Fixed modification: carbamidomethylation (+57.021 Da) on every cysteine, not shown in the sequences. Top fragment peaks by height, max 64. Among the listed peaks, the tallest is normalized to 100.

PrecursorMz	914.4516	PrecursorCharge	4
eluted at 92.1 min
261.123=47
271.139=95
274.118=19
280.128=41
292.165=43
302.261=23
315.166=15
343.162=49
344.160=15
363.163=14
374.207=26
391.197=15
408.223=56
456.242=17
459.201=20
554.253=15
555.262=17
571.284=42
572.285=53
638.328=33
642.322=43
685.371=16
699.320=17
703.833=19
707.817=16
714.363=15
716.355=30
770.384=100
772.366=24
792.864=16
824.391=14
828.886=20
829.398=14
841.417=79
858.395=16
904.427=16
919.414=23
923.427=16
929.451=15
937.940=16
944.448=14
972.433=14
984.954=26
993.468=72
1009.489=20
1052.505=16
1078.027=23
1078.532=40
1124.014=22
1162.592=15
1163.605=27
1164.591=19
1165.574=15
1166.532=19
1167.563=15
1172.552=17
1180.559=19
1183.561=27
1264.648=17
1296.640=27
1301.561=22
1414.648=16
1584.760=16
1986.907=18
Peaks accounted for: 280.128 y2; 408.223 y3; 571.284 y4; 642.322 y5; 770.384 y7; 841.417 y8; 1183.561 y11; 1296.640 y12; 271.139 b3; 459.201 b5; 572.285 b6; 685.371 b7; 772.366 b14++; 828.886 b15++; 929.451 b17++; 993.468 b18++; 391.197 y3-NH3; 554.253 y4-NH3; 824.391 y8-NH3; 1052.505 y10-NH3; 1165.574 y11-H2O; 1166.532 y11-NH3; 555.262 b6-NH3; 699.320 b13-H2O++; 984.954 b18-NH3++; 261.123 internal PY; 292.165 internal YK; 315.166 internal LSN; 343.162 internal IND; 363.163 internal GAAY; 374.207 internal PYI; 456.242 internal IIND; 716.355 internal PYIIND
Sequences that fit:
#1 AAQMGILAM[Oxidation]M[Oxidation]VHEQLSNQPYIINDLAGAAYKFN (0.99)
Chemical formula: C161H252N42O49S3
Protein's organism: Ectocarpus siliculosus
Precursor neutral mass: 3653.777 Da

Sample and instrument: The sample derives from Ectocarpus siliculosus. The sample: strain: Ec32; material: histones from isolated nuclei; extract: acid-extracted histones, SDS-PAGE gel band, protease digest. Digestion protease: trypsin. Fragment spectra were generated by HCD and measured on Q Exactive HF-X.